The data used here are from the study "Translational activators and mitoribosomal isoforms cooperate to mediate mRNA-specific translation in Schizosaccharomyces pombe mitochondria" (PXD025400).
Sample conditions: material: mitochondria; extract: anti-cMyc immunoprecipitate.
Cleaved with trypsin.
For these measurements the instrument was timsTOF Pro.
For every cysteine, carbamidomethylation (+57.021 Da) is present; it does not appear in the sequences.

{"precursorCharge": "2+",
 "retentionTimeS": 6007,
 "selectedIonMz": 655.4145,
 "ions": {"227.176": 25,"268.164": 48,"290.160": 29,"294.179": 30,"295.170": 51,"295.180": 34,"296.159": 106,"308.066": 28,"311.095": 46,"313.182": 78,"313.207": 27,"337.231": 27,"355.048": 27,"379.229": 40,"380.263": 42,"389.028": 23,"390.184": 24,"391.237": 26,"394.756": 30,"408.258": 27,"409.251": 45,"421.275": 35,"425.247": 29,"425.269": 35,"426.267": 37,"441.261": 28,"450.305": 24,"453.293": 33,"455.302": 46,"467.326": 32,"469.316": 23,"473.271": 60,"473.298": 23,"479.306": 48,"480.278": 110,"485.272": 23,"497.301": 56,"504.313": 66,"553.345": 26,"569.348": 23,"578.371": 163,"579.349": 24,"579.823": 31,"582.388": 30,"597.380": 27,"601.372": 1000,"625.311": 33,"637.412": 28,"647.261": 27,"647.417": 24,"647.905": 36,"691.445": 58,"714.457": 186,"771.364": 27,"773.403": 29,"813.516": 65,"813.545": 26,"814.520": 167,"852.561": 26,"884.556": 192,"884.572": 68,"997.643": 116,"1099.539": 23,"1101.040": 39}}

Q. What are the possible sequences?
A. QALLAVLPPIFK, very high

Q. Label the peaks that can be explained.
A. 294.179 -> y2; 295.180 -> b3-H2O; 296.159 -> b3-NH3; 313.182 -> b3; 408.258 -> b4-H2O; 409.251 -> b4-NH3; 421.275 -> internal LPPI; 426.267 -> b4; 479.306 -> b5-H2O; 480.278 -> b5-NH3; 497.301 -> b5; 504.313 -> y4; 578.371 -> b6-H2O; 579.349 -> b6-NH3; 601.372 -> y5; 691.445 -> b7-H2O; 714.457 -> y6; 813.516 -> y7; 884.556 -> y8; 997.643 -> y9

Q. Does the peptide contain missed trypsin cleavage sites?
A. None present.

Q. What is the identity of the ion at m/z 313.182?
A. That's b3 at m/z 313.182, in other words the first 3 residues (QAL), charge 1+.